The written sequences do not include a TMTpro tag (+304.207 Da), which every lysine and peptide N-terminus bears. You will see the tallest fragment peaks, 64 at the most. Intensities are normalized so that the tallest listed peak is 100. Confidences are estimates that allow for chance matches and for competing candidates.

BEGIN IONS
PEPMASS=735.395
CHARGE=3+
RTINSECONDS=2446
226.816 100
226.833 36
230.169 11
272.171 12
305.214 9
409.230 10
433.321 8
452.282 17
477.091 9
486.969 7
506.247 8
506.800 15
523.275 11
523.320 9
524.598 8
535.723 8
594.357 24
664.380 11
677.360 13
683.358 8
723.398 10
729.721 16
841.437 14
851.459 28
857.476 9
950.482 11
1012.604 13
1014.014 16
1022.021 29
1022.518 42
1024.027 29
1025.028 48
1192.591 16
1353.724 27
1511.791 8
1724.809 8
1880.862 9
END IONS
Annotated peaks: 272.17 = y2, 409.23 = y3, 523.28 = y4, 1012.60 = y6, 506.80 = y6++, 1353.72 = y9, 677.36 = y9++, 841.44 = y12++, 452.28 = b1, 523.32 = b2, 594.36 = b3, 723.40 = b4, 851.46 = b5, 1192.59 = b8, 506.25 = y4-NH3, 729.72 = p-NH3+++, 305.21 = whole tag
Top hit: FAAEQPEN[+0.9840]GKNHPR
Estimated confidence: very high
Next best: none
Cleavages seen: 9 of 13 | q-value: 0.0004 | Neutral mass: 2203.163 Da

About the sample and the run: The protein sample was treated with trypsin for digestion. Measurements were performed with Orbitrap Fusion Lumos as the instrument.